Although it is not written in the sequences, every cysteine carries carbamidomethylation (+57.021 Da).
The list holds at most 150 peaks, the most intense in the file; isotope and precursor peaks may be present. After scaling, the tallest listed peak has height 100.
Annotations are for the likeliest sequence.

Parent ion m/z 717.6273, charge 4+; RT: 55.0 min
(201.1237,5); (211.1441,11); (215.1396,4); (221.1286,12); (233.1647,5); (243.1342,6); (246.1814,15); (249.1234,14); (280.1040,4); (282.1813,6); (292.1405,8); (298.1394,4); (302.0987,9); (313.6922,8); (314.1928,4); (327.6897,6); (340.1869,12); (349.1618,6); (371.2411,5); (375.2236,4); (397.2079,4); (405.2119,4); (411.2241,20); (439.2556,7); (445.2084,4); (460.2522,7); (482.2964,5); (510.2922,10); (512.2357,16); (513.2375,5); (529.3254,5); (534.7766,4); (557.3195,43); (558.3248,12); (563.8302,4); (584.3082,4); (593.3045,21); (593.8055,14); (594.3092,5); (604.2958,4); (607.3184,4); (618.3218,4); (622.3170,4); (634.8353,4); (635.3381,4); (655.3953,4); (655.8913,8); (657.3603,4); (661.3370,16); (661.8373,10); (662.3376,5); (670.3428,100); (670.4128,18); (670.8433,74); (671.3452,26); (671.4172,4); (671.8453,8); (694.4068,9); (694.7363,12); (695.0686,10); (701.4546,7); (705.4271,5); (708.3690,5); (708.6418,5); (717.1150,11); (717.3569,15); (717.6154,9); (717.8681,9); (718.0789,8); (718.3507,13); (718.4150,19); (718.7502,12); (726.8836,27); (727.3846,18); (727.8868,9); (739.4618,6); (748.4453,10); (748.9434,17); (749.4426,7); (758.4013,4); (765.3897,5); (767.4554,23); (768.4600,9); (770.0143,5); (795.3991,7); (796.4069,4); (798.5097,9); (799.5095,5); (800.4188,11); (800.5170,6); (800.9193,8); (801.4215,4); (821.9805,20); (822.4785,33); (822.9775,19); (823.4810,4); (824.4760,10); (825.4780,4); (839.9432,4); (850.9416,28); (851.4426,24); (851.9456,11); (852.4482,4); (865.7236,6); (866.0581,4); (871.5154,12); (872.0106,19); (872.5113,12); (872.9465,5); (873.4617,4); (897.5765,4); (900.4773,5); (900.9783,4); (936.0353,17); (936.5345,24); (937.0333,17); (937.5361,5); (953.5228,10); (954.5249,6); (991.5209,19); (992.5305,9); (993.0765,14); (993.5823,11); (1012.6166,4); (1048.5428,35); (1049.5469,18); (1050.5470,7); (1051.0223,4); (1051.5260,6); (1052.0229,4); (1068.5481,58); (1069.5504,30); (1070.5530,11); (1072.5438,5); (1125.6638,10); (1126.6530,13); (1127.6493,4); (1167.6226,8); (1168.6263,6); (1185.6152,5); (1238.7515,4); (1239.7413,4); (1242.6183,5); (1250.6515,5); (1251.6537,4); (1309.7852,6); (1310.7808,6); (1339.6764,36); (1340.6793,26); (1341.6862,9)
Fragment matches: 201.1237 int. VT, 211.1441 int. PL, 221.1286 int. TF-CO, 249.1234 int. TF, 292.1405 int. PGH, 302.0987 int. GED, 327.6897 b5^2+, 349.1618 int. PGHG, 371.2411 b3, 375.2236 b6-H2O^2+, 397.2079 int. PLGE, 405.2119 int. TFGV, 460.2522 y4, 512.2357 int. PLGED, 513.2375 int. PLGED iso1, 529.3254 a4, 534.7766 b9^2+, 557.3195 b4, 558.3248 b4 iso1, 584.3082 b10^2+, 593.3045 y11^2+, 593.8055 y11^2+ iso1, 594.3092 y11^2+ iso2, 607.3184 y5, 634.8353 b11^2+, 635.3381 b11^2+ iso1, 661.3370 y13-H2O^2+, 661.8373 y13-H2O^2+ iso1, 662.3376 y13-H2O^2+ iso2, 670.3428 y13^2+, 670.8433 y13^2+ iso1, 671.3452 y13^2+ iso2, 671.8453 y13^2+ iso3, 708.3690 y6, 726.8836 y14^2+, 727.3846 y14^2+ iso1, 727.8868 y14^2+ iso2, 739.4618 a6, 767.4554 b6, 768.4600 b6 iso1, 795.3991 y7, 796.4069 y7 iso1, 800.4188 y15^2+, 800.9193 y15^2+ iso1, 801.4215 y15^2+ iso2, 824.4760 b7, 825.4780 b7 iso1, 850.9416 y16^2+, 851.4426 y16^2+ iso1, 851.9456 y16^2+ iso2, 852.4482 y16^2+ iso3, 900.4773 y17^2+, 900.9783 y17^2+ iso1, 953.5228 b8, 954.5249 b8 iso1, 991.5209 y9, 992.5305 y9 iso1, 1048.5428 y10, 1049.5469 y10 iso1, 1050.5470 y10 iso2, 1051.0223 y20^2+, 1051.5260 b9-NH3, 1068.5481 b9, 1069.5504 b9 iso1, 1070.5530 b9 iso2, 1167.6226 b10, 1168.6263 b10 iso1, 1242.6183 y12, 1250.6515 b11-H2O, 1251.6537 b11-H2O iso1, 1339.6764 y13, 1340.6793 y13 iso1, 1341.6862 y13 iso2
Assignment: TRLWPLGEDVTFIPGHGPVSTFGVER
Estimated confidence: secure, 99%
Could also be: none found
Modifications: none; Chemical formula: C132H199N35O37; Calculated mass: 2866.4766 Da; Matched intensity: 60%; Order taken from the database: T1-L3, P18-V19, G23-R26
Apparently also in the isolation window: APIEVFSVAINNVKPVVEVK/3 at m/z 718.09, with 246.1814 y2, 282.1813 b3, 411.2241 b4, 510.2922 b5, 657.3603 b6, 670.4128 y6, 798.5097 y7, 897.5765 y8, 1125.6638 y10, 1238.7515 y11, 1309.7852 y12

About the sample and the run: The sample was obtained from Cupriavidus necator H16. The sample: strain: H16 (DSM 428); genome: GCA_000009285.2; material: whole cells; setting: chemostat steady state; medium: minimal medium, ammonium limitation (fructose carbon source); dilution rate: 0.25 per hour. Digestion enzyme: trypsin. Fragmentation by HCD; spectra measured on Q Exactive HF.